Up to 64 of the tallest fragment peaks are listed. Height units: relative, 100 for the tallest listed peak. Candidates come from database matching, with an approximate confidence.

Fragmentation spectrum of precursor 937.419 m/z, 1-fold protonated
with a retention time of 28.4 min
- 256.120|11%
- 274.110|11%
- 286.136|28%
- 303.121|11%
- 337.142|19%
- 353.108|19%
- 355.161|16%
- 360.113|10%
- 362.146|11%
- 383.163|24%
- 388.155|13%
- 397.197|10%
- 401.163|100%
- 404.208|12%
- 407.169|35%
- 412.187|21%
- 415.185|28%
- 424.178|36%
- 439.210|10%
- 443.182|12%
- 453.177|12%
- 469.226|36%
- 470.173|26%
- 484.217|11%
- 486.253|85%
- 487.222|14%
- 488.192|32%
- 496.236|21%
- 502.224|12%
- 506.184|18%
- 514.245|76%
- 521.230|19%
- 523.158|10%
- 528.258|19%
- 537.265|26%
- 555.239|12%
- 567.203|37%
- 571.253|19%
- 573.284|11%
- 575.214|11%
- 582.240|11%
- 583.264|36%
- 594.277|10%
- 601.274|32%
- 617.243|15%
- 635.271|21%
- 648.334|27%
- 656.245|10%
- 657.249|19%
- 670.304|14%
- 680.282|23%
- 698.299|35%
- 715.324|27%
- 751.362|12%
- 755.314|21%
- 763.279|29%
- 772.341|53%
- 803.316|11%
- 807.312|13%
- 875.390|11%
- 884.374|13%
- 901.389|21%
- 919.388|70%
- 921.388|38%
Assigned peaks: y3 +NGF 337.142, y4 +S 424.178, y5 +I 537.265, y7 +VD 751.362, b3 +GEV 286.136, b4 +D 401.163, b5 +I 514.245, b6 +S 601.274, b7 +N 715.324, b8 +G 772.341, y6-17 635.271, b5-18 496.236, b6-18 583.264, b7-17 698.299, b8-17 755.314, a5 486.253, a6 573.284, parent-18 919.388
Peptide: GEVDISNGF 0.99
Elemental formula: C40H60N10O16; Share of listed intensity explained: 47%; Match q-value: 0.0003; Taxon: Homo sapiens; Residues whose order the peaks leave open: G1-E2

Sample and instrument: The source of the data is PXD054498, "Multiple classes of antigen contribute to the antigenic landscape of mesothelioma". The specimen is from Homo sapiens. Sample details: material: pleural effusion cells; clinical group: epithelioid malignant pleural mesothelioma; extract: HLA class I peptides (W6/32 immunoprecipitation). There was no protease digestion in this experiment. The experiment used Bruker Daltonics timsTOF series as its mass spectrometer.